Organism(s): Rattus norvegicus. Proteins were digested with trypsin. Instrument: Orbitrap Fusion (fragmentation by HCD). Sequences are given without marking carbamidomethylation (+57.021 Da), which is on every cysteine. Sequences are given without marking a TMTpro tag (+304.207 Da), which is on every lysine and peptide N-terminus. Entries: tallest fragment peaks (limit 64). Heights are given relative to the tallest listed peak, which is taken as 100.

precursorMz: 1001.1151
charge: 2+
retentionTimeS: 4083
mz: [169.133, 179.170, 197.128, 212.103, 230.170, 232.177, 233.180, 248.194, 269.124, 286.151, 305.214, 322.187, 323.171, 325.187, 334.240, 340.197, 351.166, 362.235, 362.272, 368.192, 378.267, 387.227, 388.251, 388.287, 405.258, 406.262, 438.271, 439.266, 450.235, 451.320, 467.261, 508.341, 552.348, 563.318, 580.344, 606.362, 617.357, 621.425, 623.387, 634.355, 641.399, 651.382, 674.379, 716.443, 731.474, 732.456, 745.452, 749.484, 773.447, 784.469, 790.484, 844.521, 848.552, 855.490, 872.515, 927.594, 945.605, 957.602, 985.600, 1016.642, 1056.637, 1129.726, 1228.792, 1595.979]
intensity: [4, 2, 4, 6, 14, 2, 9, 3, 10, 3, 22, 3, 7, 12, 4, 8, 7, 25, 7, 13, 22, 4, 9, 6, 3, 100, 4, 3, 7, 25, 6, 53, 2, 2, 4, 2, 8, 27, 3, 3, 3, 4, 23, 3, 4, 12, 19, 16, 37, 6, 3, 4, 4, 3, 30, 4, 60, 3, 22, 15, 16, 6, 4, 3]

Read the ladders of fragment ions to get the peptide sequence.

The precursor, m/z 1001.1151 with charge state 2+, has neutral mass 2000.216 Da.

The y series goes from the C-terminus, and its starting value is water plus a proton (19.018):
y1 451.320: +432.302 = K(+304.21)
y2 508.341: +57.021 = G
y3 621.425: +113.084 = L/I
y4 749.484: +128.059 = Q
y5 848.552: +99.068 = V
y6 945.605: +97.053 = P
y7 1016.642: +71.037 = A
y8 1129.726: +113.084 = L/I
y9 1228.792: +99.066 = V
y(n) 1595.979: +367.187 = a stretch that the mass alone does not identify
MH+ exceeds the last y ion by 405.24, corresponding to T with the terminal +304.21

The b ladder begins at 1.007 (a proton) and is read from the N-terminus:
b1 406.262: +405.255 = T with the terminal +304.21
b3 617.357: +211.095 = perhaps N + P (order unknown)
b4 674.379: +57.022 = G
b5 773.447: +99.068 = V
b6 872.515: +99.068 = V
b7 985.600: +113.085 = L/I
b8 1056.637: +71.037 = A

Together the steps give T(211.095 Da)GVVLAPVQLGK, with each open stretch written as its mass. I and L are not distinguished.

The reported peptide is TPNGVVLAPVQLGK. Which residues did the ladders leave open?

211.095 = PN (calculated 211.096)
The peptide's calculated mass is 2000.228 Da.

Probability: 0.90
Peaks accounted for: internal-PV-CO 169.133 | internal-PV 197.128 | internal-PN 212.103 | internal-PNG 269.124 | tag ion 305.214 | internal-PVQ 325.187 | internal-PNGV 368.192 | a1 378.267 | b1 406.262 | internal-PVQL 438.271 | y1 451.320 | internal-PNGVV 467.261 | y2 508.341 | internal-PNGVVL 580.344 | b3 617.357 | y3 621.425 | b4 674.379 | y4-H2O 731.474 | y4-NH3 732.456 | a5 745.452 | y4 749.484 | b5 773.447 | a6 844.521 | y5 848.552 | b6-NH3 855.490 | b6 872.515 | y6 945.605 | a7 957.602 | b7 985.600 | y7 1016.642 | b8 1056.637 | y8 1129.726 | y9 1228.792 | y13 1595.979